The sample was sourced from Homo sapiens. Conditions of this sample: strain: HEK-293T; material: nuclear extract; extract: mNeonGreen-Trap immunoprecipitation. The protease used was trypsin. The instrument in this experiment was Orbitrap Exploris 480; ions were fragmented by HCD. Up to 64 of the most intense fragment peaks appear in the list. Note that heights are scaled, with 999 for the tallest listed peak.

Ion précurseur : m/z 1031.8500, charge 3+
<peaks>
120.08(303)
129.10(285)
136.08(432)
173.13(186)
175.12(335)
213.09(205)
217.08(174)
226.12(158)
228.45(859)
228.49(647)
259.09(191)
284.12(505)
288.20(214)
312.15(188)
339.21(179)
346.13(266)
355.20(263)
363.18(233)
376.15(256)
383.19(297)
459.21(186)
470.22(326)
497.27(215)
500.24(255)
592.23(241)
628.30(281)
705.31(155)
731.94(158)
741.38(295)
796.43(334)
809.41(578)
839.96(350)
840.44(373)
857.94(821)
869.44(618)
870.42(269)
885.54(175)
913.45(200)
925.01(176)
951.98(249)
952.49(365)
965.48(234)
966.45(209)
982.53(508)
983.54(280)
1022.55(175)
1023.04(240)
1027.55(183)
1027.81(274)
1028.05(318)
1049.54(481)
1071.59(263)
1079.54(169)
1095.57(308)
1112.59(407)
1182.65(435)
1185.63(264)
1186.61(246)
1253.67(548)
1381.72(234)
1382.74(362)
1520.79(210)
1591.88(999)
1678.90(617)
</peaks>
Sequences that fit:
* LSEEYTFYPDAVSPLQASILQLQHGMR [confident]
Mods: none | Elemental formula: C139H213N35O43S | Theoretical neutral mass: 3092.5277 Da | Precursor mass error: +0.1 ppm | Order not shown by the fragments: L1-E4, Y5-F7, Y8-D10, A11-V12, P14-L15, S18-I19, G25-M26
Identified fragments: immonium F at 120.08 | immonium Y at 136.08 | a2 at 173.13 | y1 at 175.12 | PDA internal at 284.12 | b3-H2O at 312.15 | SEE internal at 346.13 | AVSP internal at 355.20 | y3 at 363.18 | YPD internal at 376.15 | PDAV internal at 383.19 | b4 at 459.21 | PDAVS internal at 470.22 | PLQAS internal at 497.27 | y4 at 500.24 | y5 at 628.30 | b6-H2O at 705.31 | y6 at 741.38 | y14++ at 796.43 | y15++ at 839.96 | y7 at 869.44 | y17++ at 925.01 | y8 at 982.53 | y19-NH3++ at 1022.55 | y20++ at 1112.59 | y10 at 1182.65 | y11 at 1253.67 | y12 at 1381.72 | y14 at 1591.88 | y15 at 1678.90